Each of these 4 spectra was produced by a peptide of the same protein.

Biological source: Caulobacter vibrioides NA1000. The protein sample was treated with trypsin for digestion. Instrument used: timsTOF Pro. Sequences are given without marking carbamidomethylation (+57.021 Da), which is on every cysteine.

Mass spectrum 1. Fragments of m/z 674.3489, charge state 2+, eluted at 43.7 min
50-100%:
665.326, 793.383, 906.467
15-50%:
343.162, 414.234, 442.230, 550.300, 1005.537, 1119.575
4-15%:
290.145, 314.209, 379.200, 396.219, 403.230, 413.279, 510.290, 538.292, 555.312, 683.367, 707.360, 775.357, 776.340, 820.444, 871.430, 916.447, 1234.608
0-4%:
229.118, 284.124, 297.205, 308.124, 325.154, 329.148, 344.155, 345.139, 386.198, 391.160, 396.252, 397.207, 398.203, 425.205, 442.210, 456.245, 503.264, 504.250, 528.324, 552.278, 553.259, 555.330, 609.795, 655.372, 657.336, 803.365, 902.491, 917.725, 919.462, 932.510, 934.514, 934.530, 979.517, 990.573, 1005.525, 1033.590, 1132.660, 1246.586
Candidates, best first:
1. LDNVLQDFIDR: 99%
What each peak is: {"229.118": "b2", "290.145": "y2", "325.154": "b3-18", "329.148": "DNV internal", "343.162": "b3", "386.198": "y3-17", "391.160": "QDF internal", "403.230": "y3", "414.234": "a4", "425.205": "b4-17", "442.230": "b4", "456.245": "VLQD internal", "538.292": "b5-17", "550.300": "y4", "555.312": "b5", "665.326": "y5", "683.367": "b6", "793.383": "y6", "906.467": "y7", "1005.537": "y8", "1119.575": "y9", "1234.608": "y10"}

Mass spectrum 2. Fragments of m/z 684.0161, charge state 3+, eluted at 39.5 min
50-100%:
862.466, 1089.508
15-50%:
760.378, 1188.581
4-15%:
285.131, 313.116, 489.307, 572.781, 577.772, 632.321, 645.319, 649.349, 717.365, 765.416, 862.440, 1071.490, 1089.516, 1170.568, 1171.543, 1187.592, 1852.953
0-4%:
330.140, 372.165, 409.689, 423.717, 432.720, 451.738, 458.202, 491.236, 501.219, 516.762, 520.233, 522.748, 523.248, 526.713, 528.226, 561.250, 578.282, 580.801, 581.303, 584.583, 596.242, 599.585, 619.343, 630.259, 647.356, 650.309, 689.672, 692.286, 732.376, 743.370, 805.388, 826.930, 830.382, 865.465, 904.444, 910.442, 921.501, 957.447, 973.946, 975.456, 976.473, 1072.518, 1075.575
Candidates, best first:
1. FHSFLQSQNVPFESALAK: 99%
What each peak is: {"285.131": "b2", "330.140": "SQN internal", "372.165": "b3", "458.202": "QSQN internal", "489.307": "y5", "501.219": "b4-18", "632.321": "b5", "645.319": "PFESAL internal", "760.378": "b6", "765.416": "y7", "830.382": "b7-17", "862.466": "y8", "957.447": "b8-18", "975.456": "b8", "1071.490": "b9-18", "1075.575": "y10", "1089.508": "b9", "1170.568": "b10-18", "1171.543": "b10-17", "1188.581": "b10"}

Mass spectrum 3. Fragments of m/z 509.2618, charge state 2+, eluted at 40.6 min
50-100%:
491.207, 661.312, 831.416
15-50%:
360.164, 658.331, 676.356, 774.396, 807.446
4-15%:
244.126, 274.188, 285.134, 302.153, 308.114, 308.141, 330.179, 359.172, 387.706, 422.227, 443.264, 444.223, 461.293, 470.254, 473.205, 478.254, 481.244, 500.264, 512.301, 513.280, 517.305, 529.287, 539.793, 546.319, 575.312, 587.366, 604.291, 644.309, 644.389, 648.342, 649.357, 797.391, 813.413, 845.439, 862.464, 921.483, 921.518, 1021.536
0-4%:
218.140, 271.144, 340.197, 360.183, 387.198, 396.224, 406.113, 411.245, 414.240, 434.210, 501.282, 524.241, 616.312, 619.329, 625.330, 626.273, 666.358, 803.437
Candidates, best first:
1. SVGLGLMGFH: 99%
What each peak is: {"244.126": "b3", "285.134": "y2-18", "302.153": "GLM internal", "359.172": "GLMG internal", "360.164": "y3", "387.706": "y7^2+", "396.224": "b5-18", "414.240": "b5", "491.207": "y4", "500.264": "precursor-18^2+", "604.291": "y5", "661.312": "y6", "774.396": "y7", "831.416": "y8", "862.464": "b9"}

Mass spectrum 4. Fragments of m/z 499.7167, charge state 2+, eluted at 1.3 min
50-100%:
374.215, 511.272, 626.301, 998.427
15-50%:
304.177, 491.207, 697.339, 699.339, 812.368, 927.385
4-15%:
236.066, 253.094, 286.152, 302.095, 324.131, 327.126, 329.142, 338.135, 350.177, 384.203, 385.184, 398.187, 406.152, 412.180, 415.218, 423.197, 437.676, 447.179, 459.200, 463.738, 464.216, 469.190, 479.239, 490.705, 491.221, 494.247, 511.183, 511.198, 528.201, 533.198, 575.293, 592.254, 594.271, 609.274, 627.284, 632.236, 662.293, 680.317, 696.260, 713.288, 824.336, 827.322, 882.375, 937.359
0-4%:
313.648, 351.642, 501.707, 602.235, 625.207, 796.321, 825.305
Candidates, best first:
1. ADDADHAQR: 99%
What each peak is: {"253.094": "DH internal", "286.152": "y2-17", "302.095": "b3", "313.648": "y5^2+", "324.131": "ADH internal", "374.215": "y3", "490.705": "precursor-18^2+", "491.207": "precursor-17^2+", "494.247": "y4-17", "511.272": "y4", "609.274": "y5-17", "626.301": "y5", "680.317": "y6-17", "696.260": "b7", "697.339": "y6", "812.368": "y7", "927.385": "y8", "998.427": "precursor"}

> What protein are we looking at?
Ribonucleoside-diphosphate reductase (CCNA_03607, A0A0H3CC10).

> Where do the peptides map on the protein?
ADDADHAQR (77-85), LDNVLQDFIDR (351-361), SVGLGLMGFH (378-387), FHSFLQSQNVPFESALAK (386-403).

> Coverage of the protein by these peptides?
46 out of 627 residues (7%).